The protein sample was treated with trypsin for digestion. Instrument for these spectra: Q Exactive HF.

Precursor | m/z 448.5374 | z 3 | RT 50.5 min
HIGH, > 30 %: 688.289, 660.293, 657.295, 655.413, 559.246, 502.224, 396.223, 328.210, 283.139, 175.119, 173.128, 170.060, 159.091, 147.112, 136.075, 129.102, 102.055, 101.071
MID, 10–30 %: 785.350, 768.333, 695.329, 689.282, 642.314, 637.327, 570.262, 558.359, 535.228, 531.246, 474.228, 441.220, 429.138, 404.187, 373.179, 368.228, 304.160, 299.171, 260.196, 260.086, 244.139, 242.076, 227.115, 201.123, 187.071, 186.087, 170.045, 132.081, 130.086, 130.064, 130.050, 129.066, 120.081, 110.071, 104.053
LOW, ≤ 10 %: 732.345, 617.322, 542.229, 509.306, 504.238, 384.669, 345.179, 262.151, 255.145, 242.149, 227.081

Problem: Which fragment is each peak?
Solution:
101.071,imm Q
102.055,imm E
110.071,imm H
159.091,imm W
175.119,y1
242.076,int. GSD-18
260.086,int. GSD
304.160,y2
384.669,y6-17^2
441.220,y3
559.246,b5
570.262,y4
657.295,y5
768.333,y6-17
785.350,y6

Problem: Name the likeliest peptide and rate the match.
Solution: WGSDLQSEHER, 99%
Probable co-eluting peptide: SREEGEPGQIIK [z=3] - y1 147.112, b2 244.139, y2 260.196, b3 373.179, b4 502.224, y5 558.359, y6 655.413, b6 688.289